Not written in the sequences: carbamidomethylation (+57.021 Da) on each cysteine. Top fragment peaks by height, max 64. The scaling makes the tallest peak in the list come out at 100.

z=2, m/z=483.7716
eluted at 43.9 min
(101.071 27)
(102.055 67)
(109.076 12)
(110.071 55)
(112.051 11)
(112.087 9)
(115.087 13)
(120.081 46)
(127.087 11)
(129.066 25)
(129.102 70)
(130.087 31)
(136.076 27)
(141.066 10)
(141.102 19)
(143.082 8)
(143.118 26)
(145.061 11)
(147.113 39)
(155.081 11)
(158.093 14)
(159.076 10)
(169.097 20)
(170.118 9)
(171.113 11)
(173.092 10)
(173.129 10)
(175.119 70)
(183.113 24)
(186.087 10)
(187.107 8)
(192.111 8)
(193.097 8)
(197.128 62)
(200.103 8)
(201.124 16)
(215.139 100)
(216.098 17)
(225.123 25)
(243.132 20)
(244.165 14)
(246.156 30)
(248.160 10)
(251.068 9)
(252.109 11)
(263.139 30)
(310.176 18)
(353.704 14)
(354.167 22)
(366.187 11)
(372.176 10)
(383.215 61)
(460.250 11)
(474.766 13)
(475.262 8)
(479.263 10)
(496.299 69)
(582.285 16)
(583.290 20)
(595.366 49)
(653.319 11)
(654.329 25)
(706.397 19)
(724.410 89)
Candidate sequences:
* EIEVIHAR - about even
* ELEVIHAR - about even
Neutral mass: 965.529 Da
Explained peaks (first sequence): 102.06 a1 | 110.07 Imm-H | 112.09 Imm-R-17 | 158.09 y1-17 | 175.12 y1 | 215.14 a2 | 225.12 b2-18 | 243.13 b2 | 246.16 y2 | 353.70 y6-18^2 | 354.17 b3-18 | 366.19 y3-17 | 372.18 b3 | 383.22 y3 | 474.77 p-18^2 | 475.26 p-17^2 | 479.26 int(EVIH) | 496.30 y4 | 595.37 y5 | 706.40 y6-18 | 724.41 y6

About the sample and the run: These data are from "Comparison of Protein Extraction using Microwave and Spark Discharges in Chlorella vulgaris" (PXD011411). The sample analysed here came from Chlorella vulgaris. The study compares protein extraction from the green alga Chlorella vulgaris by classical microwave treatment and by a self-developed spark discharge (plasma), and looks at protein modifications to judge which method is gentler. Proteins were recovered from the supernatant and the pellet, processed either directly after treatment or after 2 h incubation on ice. Sample conditions: material: whole cells; treatment: spark discharge; extract: pellet; time: directly processed. Cleavage enzyme: trypsin. For these measurements the instrument was Q Exactive and fragmentation was done by HCD.